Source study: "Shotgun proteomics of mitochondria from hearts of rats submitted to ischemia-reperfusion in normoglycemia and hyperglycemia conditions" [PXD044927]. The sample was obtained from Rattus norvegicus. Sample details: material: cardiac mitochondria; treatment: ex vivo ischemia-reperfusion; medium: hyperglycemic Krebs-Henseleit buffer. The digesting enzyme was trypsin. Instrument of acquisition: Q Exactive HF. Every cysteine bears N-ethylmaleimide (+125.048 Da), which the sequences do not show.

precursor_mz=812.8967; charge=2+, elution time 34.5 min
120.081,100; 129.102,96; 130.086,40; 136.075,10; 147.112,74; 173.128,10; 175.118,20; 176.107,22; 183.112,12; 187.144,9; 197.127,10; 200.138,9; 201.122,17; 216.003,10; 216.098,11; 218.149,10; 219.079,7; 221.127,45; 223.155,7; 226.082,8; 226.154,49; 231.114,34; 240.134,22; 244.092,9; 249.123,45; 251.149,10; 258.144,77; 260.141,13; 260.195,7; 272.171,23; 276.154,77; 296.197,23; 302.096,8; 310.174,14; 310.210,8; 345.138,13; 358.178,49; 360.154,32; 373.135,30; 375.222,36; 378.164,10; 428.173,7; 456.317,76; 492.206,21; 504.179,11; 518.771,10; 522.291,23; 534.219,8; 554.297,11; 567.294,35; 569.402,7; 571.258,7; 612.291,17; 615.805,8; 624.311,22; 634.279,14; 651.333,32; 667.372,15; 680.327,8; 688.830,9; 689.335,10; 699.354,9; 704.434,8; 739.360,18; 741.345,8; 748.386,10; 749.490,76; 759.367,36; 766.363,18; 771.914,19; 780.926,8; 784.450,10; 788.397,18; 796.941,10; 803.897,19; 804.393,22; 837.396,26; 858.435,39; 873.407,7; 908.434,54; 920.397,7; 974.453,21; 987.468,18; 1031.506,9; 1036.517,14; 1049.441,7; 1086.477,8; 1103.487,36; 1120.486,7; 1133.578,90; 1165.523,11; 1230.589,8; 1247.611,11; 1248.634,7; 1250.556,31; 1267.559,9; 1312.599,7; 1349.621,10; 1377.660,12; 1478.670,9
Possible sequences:
#1 FTENPKAADEFVEK (prob. 99%)
Mods: none
Chemical formula: C73H109N17O25
Calculated mass: 1623.7781 Da
Matched intensity: 61%
Protein: Hydroxyacyl-coenzyme A dehydrogenase, mitochondrial (Hadh, Q9WVK7)
Taxon: Rattus norvegicus
Order taken from the database: none
Fragment ions: {"imm. F": 120.081, "y1-H2O": 129.102, "y1-NH3": 130.086, "y1": 147.112, "internal KA": 200.138, "internal EN-CO": 216.098, "a2": 221.127, "internal EN-H2O": 226.082, "internal PK": 226.154, "b2-H2O": 231.114, "internal EN": 244.092, "b2": 249.123, "y2-H2O": 258.144, "y2": 276.154, "internal TEN": 345.138, "b3-H2O": 360.154, "y3": 375.222, "b3": 378.164, "b4": 492.206, "y9²⁺": 518.771, "y4": 522.291, "y10²⁺": 567.294, "y11-NH3²⁺": 615.805, "y11²⁺": 624.311, "y5": 651.333, "y12-NH3²⁺": 680.327, "y12²⁺": 688.830, "y12²⁺ isotope": 689.335, "y13²⁺": 739.360, "y6": 766.363, "b7": 788.397, "precursor-H2O²⁺": 803.897, "precursor-H2O²⁺ isotope": 804.393, "y7": 837.396, "y8": 908.434, "b9": 974.453, "y9": 1036.517, "b10-NH3": 1086.477, "b10": 1103.487, "y10": 1133.578, "y11-NH3": 1230.589, "y11": 1247.611, "b11": 1250.556, "b12": 1349.621, "b13": 1478.670}